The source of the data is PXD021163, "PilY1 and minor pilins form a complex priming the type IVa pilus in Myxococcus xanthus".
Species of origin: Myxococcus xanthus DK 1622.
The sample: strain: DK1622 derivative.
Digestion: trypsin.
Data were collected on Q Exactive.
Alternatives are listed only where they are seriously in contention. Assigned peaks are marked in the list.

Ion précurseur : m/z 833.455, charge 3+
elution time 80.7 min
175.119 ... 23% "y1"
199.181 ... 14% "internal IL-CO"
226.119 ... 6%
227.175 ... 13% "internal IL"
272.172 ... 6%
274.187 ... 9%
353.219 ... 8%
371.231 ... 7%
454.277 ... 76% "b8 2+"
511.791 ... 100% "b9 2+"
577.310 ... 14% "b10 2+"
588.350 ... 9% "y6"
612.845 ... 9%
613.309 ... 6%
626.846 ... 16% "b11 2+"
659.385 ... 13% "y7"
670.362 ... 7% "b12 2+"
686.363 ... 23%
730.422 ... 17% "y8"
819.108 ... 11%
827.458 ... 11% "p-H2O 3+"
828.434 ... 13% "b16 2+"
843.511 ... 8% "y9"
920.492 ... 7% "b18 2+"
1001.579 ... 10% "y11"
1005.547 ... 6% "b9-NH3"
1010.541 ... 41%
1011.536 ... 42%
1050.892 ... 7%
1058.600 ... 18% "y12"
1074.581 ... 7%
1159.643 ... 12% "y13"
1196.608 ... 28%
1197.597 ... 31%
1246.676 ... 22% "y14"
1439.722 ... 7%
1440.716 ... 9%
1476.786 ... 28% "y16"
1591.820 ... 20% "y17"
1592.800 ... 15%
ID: GRRPILVDDMVSTGGTLAAAAGTLR
Assignment confidence: secure, 99%
Mods: none
Chemical formula: C105H184N34O34S
Intensity explained: 63%
Bonds covered: 12 of 24
Protein match: ribose-phosphate diphosphokinase (MXAN_7156, Q1CWF4)
Species: Myxococcus xanthus